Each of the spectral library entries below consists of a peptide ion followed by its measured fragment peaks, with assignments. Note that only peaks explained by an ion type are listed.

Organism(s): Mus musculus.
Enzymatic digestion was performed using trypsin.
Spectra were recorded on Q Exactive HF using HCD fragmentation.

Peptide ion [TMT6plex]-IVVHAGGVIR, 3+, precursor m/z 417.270
    110.072:100 = H immonium
    112.087:1 = R-17 immonium
    158.092:4 = y1-17
    175.119:15 = y1
    181.108:2 = int(HA-28)
    185.165:1 = int(VI-28)
    186.087:2 = int(AGG)
    209.103:3 = int(HA)
    213.160:1 = int(VI)
    214.119:5 = int(GGV)
    230.170:9 = intact tag
    271.176:9 = y2-17
    285.156:6 = int(AGGV)
    288.203:2 = y2
    315.259:8 = a1
    339.729:4 = b4(2+)
    343.254:28 = b1
    355.208:2 = y7(2+)
    370.245:2 = y3-17
    403.758:1 = b6(2+)
    414.327:5 = a2
    432.269:3 = b7(2+)
    442.323:52 = b2
    444.293:3 = y4
    484.288:1 = y5-17
    501.314:22 = y5
    513.396:5 = a3
    541.391:40 = b3
    555.325:1 = y6-17
    572.351:31 = y6
    709.411:5 = y7
Estimated confidence: near certain, 99%

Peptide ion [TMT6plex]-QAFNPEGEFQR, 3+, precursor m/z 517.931
    101.071:5 = Q immonium
    102.055:6 = E immonium
    112.087:5 = R-17 immonium
    120.081:100 = F immonium
    158.092:7 = y1-17
    159.076:2 = int(EG-28)
    175.119:36 = y1
    187.071:4 = int(EG)
    199.108:18 = int(PE-28)
    227.103:13 = int(PE)
    230.170:27 = intact tag
    262.118:2 = int(FN)
    276.134:8 = int(FQ)
    284.124:5 = int(PEG)
    286.151:10 = y2-17
    298.103:3 = int(EGE-18)
    303.177:5 = y2
    316.113:2 = int(EGE)
    330.234:15 = a1
    334.140:2 = int(GEF)
    358.229:64 = b1
    401.271:19 = a2
    412.239:2 = b2-17
    413.167:4 = int(PEGE)
    422.701:2 = y7-18(2+)
    429.266:93 = b2
    431.707:3 = y7(2+)
    433.220:5 = y3-17
    450.246:18 = y3
    548.340:16 = a3
    576.334:39 = b3
    579.288:5 = y4
    618.301:2 = y5-18
    619.280:4 = y5-17
    636.310:60 = y5
    662.383:7 = a4
    673.350:2 = b4-17
    690.377:45 = b4
    747.339:19 = y6-18
    765.352:26 = y6
    844.393:3 = y7-18
    845.379:2 = y7-17
    862.405:22 = y7
Estimated confidence: near certain, 99%

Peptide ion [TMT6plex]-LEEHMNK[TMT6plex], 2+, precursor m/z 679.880
    110.072:17 = H immonium
    230.170:100 = intact tag
    249.098:2 = int(EH-18)
    267.109:3 = int(EH)
    269.107:3 = int(HM)
    315.259:15 = a1
    343.254:20 = b1
    376.275:20 = y1
    378.140:2 = int(EEH-18)
    379.713:3 = y4(2+)
    383.149:2 = int(HMN)
    396.151:4 = int(EEH)
    444.302:7 = a2
    472.297:28 = b2
    473.291:4 = y2-17
    490.319:25 = y2
    573.344:13 = a3
    601.339:35 = b3
    604.331:1 = y3-17
    621.359:31 = y3
    670.874:3 = precursor-18(2+)
    671.366:1 = precursor-17(2+)
    710.403:17 = a4
    738.398:32 = b4
    758.418:21 = y4
    841.445:4 = a5
    869.439:15 = b5
    887.460:11 = y5
    955.485:3 = a6
    983.482:9 = b6
    998.492:3 = y6-18
    1016.502:10 = y6
Estimated confidence: near certain, 99%